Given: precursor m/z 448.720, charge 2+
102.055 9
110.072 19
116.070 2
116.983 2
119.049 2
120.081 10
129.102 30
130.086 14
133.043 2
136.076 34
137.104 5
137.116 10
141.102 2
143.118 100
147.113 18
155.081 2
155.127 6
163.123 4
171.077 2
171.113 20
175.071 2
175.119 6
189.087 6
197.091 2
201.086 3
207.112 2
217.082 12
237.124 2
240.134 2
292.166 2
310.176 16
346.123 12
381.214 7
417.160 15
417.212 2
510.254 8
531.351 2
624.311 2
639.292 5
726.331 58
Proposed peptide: AVSEEAYK (confidence 99%)
Molecular formula: C39H61N9O15
Bonds covered: 6 of 7
Source protein: Myomesin-1 (MYOM1, P52179)
Residues: 990-997
Neutral mass: 895.425 Da
Order taken from the database: A1-V2
Ions assigned: 147.113 is y1; 310.176 is y2; 381.214 is y3; 510.254 is y4; 639.292 is y5; 726.331 is y6; 171.113 is b2; 129.102 is y1-H2O; 130.086 is y1-NH3; 292.166 is y2-H2O; 240.134 is b3-H2O; 143.118 is a2; 189.087 is SE-CO internal; 201.086 is EA internal; 217.082 is SE internal; 346.123 is SEE internal; 417.160 is SEEA internal; 102.055 is imm. E; 136.076 is imm. Y

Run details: Taxonomy: Homo sapiens. Experimental condition: material: formalin-fixed paraffin-embedded tumor tissue; clinical group: diffuse large B-cell lymphoma; mixed: patient tumor and super-SILAC cell line standard; extract: tryptic peptides, strong anion exchange fractionation. enzyme=trypsin. The spectra were recorded with HCD fragmentation.